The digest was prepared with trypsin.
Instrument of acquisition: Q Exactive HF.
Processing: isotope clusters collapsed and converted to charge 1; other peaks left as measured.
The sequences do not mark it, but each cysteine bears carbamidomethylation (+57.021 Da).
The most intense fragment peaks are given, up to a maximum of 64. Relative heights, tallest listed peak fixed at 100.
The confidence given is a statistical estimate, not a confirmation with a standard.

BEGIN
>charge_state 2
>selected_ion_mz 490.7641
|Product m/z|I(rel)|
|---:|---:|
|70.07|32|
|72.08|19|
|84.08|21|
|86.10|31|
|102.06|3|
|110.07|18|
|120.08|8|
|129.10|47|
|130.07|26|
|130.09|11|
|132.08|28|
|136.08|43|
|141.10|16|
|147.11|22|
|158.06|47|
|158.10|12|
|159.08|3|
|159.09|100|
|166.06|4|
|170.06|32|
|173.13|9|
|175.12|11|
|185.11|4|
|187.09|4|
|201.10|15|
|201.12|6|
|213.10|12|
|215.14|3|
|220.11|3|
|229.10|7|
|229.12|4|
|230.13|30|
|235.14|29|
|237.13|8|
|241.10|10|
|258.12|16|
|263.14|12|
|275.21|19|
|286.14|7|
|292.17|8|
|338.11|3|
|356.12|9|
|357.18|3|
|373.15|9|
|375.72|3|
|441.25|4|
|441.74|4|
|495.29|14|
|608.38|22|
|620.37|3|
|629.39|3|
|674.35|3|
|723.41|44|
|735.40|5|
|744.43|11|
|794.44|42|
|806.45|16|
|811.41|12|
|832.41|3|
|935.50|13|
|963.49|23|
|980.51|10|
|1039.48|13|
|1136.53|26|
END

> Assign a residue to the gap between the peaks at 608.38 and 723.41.
The two peaks differ by 115.03; this matches aspartate (D), residue mass 115.03.

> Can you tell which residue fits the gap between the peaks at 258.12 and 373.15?
The spacing comes out at 115.03. That corresponds to aspartate (D), residue mass 115.03.

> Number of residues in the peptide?
8 residues long.

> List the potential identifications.
WADLGYKK [0.99]

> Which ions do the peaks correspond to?
y1 +K 147.11, y2 +K 275.21, y4 +GY 495.29, y5 +L 608.38, y6 +D 723.41, y7 +A 794.44, b2 +WA 258.12, b3 +D 373.15, y1-H2O 129.10, y1-NH3 130.09, a2 230.13, internal DLG 286.14, internal ADLG 357.18, K-NH3 immonium 84.08, L/I immonium 86.10, Y immonium 136.08, W immonium 159.09

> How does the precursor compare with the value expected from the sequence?
Theoretical m/z = 490.7636, thus error = +0.9 ppm.